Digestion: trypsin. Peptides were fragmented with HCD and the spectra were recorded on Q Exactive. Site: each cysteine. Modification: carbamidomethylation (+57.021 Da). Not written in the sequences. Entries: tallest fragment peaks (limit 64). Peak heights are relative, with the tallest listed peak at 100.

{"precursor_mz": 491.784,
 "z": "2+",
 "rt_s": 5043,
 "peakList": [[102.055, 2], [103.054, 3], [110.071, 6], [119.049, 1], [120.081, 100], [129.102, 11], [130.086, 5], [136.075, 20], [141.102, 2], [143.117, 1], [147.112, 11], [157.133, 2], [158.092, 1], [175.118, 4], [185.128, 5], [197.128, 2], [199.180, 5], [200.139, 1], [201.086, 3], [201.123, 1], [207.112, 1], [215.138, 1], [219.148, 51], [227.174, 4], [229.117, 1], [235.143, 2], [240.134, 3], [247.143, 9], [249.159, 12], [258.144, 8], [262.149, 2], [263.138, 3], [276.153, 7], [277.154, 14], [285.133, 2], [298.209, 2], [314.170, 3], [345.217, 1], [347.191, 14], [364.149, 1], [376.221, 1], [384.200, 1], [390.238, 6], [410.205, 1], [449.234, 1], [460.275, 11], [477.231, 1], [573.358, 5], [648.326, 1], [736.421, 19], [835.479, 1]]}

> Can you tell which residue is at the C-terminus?
Residue: lysine (K).

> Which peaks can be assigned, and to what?
147.11	y1
276.15	y2
347.19	y3
460.28	y4
573.36	y5
736.42	y6
247.14	b2
410.21	b3
129.10	y1-H2O
130.09	y1-NH3
258.14	y2-H2O
219.15	a2
157.13	int. LA-CO
185.13	int. LA
199.18	int. LL-CO
201.09	int. AE
227.17	int. LL
235.14	int. VY-CO
249.16	int. YL-CO
263.14	int. VY
277.15	int. YL
298.21	int. LLA
314.17	int. LAE
376.22	int. VYL
390.24	int. YLL
102.06	immonium E
120.08	immonium F
136.08	immonium Y

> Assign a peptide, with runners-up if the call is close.
FVYLLAEK
Confidence: 0.99
Also possible: none found

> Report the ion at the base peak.
The signal at m/z 120.081 corresponds to immonium F, namely the immonium ion of phenylalanine.

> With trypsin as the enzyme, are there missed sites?
None present.

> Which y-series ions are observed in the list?
y1, y2, y3, y4, y5 and y6.

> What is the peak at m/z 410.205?
The ion b3 accounts for m/z 410.205: the first 3 residues (FVY), charge 1+.